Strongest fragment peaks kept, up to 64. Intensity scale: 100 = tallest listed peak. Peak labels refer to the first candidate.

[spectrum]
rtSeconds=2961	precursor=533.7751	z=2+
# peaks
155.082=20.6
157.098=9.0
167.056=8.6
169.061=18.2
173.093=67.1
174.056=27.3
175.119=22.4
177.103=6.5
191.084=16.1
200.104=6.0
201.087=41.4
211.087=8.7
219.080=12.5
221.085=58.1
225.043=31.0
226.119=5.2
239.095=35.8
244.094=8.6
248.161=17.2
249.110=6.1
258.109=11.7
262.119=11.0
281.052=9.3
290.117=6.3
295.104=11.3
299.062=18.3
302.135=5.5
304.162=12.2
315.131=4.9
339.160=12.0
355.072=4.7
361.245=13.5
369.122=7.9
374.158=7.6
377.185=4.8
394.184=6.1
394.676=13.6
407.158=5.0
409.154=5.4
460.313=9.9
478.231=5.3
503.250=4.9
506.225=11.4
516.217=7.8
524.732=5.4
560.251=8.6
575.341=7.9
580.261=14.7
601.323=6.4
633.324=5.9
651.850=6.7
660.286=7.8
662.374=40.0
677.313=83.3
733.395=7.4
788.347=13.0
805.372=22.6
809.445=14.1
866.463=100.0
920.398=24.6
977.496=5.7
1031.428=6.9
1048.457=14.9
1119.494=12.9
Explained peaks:
- y2 +TK, 248.161
- y3 +I, 361.245
- y4 +V, 460.313
- y5 +D, 575.341
- y6 +S, 662.374
- y7 +F, 809.445
- y8 +G, 866.463
- b2 +AE, 201.087
- b3 +G, 258.109
- y9-H2O, 977.496
- a2, 173.093
- int SDV, 302.135
- int GFSD, 407.158
ID: AEGFSDVITK (high)
Mods: none | Elemental formula: C47H75N11O17 | Mass error: +1.3 ppm | Explained intensity: 32% | Backbone bonds with an ion: 7 of 9 | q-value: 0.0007 | Organism: Chlamydomonas reinhardtii | Stretches of unproven order: A1-E2, T9-K10

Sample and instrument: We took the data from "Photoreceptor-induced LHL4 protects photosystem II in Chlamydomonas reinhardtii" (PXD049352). Organism: Chlamydomonas reinhardtii. The study examines how the LHC-like protein LHL4, induced by UV-B and blue light photoreceptor signalling in Chlamydomonas reinhardtii, protects photosystem II under light stress. Crosslinking mass spectrometry was applied to LHL4-containing blue native gel bands from thylakoids to map its interaction with monomeric photosystem II core complexes. Proteins were proteolysed with trypsin. Instrument used: Orbitrap Exploris 480.